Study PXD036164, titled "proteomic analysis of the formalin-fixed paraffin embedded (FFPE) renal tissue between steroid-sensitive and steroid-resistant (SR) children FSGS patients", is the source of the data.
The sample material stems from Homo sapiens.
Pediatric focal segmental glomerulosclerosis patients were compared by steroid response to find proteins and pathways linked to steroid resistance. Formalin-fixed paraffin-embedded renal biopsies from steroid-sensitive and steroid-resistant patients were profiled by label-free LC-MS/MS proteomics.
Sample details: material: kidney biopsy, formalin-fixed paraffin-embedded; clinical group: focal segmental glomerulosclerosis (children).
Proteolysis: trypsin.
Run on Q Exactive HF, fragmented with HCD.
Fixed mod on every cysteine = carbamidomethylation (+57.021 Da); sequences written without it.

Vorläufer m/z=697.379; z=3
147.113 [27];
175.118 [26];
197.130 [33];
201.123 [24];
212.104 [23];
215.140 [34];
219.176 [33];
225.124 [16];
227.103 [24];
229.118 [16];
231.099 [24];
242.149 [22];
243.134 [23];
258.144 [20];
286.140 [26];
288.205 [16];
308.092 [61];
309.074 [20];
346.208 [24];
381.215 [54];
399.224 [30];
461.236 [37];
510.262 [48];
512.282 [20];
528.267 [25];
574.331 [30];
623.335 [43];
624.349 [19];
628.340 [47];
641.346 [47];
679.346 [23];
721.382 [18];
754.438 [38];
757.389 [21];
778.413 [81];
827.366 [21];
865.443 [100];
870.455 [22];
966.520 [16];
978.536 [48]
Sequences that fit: {"ELK[Formyl]ELLQTELSGFLDAQK": "70%", "[Formyl]-ELKELLQTELSGFLDAQK": "20%"}
Too few site-determining ions to place the modification firmly.
Protein match: Protein S100-A1 (S100A1, P23297); Observed mass: 2089.115 Da
Ion assignments for the leading candidate: y1+ at 147.113, int(LS) at 201.123, a2+ at 215.140, b2-H2O+ at 225.124, int(LD) at 229.118, int(TE) at 231.099, int(LQ) at 242.149, b2+ at 243.134, y2-NH3+ at 258.144, int(K[Formyl]E) at 286.140, y3+ at 346.208, b3-H2O+ at 381.215, b3+ at 399.224, y4+ at 461.236, b4-H2O+ at 510.262, b4+ at 528.267, b5-H2O+ at 623.335, b5+ at 641.346, y6+ at 721.382, b6+ at 754.438, y7+ at 778.413, y8+ at 865.443, b8-NH3+ at 966.520, y9+ at 978.536